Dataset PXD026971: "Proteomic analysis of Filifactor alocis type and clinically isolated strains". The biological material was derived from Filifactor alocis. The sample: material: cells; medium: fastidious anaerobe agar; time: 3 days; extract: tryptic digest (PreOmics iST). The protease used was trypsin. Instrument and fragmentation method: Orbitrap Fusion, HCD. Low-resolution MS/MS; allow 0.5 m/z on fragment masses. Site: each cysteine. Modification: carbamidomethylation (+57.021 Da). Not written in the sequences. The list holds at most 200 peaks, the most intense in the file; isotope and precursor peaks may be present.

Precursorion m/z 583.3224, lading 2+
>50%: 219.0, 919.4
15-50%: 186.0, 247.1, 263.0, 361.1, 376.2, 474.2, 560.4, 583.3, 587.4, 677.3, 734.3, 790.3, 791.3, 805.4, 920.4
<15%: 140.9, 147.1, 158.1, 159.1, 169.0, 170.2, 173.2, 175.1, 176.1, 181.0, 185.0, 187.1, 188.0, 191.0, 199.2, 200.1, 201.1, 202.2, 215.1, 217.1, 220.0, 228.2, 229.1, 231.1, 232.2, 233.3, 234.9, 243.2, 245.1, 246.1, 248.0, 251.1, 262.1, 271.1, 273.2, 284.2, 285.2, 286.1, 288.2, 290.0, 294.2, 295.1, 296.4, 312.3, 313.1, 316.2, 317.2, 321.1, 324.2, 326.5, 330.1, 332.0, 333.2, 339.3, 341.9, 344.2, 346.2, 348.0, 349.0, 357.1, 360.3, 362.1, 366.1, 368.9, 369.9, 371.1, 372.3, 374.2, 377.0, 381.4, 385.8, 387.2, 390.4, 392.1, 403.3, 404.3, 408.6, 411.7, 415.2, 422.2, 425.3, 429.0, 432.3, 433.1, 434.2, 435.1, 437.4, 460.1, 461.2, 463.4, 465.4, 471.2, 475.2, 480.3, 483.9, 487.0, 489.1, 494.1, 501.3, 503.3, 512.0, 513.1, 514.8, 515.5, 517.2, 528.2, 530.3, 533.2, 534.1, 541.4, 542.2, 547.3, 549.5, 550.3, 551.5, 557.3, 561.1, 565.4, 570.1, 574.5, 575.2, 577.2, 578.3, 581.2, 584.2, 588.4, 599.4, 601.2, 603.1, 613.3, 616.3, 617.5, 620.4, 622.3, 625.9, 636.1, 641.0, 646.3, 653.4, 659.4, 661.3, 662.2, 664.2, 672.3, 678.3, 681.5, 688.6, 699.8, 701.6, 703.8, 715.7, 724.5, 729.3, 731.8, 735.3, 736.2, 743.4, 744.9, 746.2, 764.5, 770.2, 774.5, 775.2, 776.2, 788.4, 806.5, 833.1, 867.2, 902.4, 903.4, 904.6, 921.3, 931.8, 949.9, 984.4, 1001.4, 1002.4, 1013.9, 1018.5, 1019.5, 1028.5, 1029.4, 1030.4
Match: FVNAFLALDR [very strong, 99%]
Modified residues: none
Theoretical neutral mass: 1164.6291 Da
Intensity explained: 40%
From protein: V-type ATP synthase alpha chain (atpA, D6GT63)
Neutral mass: 1164.630 Da
Order not fixed by the main ion series: L8-D9
Peak labels: 158.1 y1-NH3, 175.1 y1, 219.0 a2, 229.1 b2-H2O, 247.1 b2, 333.2 a3, 361.1 b3, 362.1 b3 isotope, 403.3 y3, 432.3 b4, 474.2 y4, 475.2 y4 isotope, 587.4 y5, 588.4 y5 isotope, 734.3 y6, 735.3 y6 isotope, 805.4 y7, 806.5 y7 isotope, 902.4 y8-NH3, 919.4 y8, 920.4 y8 isotope, 1018.5 y9, 1019.5 y9 isotope